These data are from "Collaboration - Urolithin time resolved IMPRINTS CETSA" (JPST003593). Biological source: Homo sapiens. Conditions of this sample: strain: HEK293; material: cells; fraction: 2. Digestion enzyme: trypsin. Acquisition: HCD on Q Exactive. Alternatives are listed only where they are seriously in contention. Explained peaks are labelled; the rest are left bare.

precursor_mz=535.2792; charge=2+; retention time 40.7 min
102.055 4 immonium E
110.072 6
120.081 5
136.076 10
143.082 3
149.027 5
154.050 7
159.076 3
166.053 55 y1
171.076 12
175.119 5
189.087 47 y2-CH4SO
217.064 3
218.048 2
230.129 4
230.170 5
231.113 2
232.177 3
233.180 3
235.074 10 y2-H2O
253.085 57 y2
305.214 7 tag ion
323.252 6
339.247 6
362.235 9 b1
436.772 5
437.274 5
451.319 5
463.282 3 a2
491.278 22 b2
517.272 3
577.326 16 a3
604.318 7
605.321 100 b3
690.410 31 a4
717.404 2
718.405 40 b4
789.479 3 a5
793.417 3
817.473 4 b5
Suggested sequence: [TMTpro]-GENLVSM[Oxidation]
Match probability: 99%
Modifications: a TMTpro tag on the N-terminus and oxidation on M7 | Precursor mass error: -0.7 ppm | Explained intensity: 77% | Bond coverage: 6 of 6 | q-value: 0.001 | Measured neutral mass: 1068.544 Da | Specificity: one end was not made by the enzyme | Order not fixed by the main ion series: none